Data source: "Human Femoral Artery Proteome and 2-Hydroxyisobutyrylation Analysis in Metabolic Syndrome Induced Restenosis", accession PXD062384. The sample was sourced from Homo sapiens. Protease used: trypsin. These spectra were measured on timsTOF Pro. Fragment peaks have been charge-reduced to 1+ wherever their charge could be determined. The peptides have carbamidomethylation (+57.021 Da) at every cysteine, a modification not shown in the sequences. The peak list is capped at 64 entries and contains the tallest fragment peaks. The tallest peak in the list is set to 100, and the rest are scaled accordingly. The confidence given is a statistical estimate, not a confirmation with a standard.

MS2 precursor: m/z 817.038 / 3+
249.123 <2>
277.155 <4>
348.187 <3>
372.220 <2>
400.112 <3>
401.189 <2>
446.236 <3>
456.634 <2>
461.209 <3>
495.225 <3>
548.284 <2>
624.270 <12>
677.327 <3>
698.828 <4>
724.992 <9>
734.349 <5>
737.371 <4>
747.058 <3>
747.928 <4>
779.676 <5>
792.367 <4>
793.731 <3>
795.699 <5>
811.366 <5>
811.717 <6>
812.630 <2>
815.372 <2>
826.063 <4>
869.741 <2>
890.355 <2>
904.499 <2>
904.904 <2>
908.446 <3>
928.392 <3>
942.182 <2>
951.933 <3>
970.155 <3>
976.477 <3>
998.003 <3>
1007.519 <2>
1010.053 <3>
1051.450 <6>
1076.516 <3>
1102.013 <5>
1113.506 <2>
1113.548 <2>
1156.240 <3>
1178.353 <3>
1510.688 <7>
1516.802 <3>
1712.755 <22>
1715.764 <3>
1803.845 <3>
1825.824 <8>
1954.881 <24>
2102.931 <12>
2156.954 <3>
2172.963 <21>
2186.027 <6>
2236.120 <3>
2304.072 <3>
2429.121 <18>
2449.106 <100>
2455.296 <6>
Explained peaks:
precursor	2449.106
y17	1954.881
y15	1712.755
y19	2172.963
b5	624.270
y19 3+	724.992
y16	1825.824
y13	1510.688
precursor-NH3 3+	811.366
y6	734.349
y12 2+	698.828
b2	277.155
b4	495.225
b15	1715.764
int AM[Oxidation]EI	461.209
y5	677.327
y8	976.477
y4	548.284
y16-NH3 2+	904.904
Shortlist:
* IYAM[Oxidation]EISDNPGEHELGEPEFR | 0.99
Calculated mass: 2448.0904 Da
Matched intensity: 58%
Bond coverage: 10 of 20
Organism: Homo sapiens
Measured neutral mass: 2448.092 Da
Order not shown by the fragments: I1-Y2, A3-M4, S7-D8, P10-H13, E14-L15, P18-R21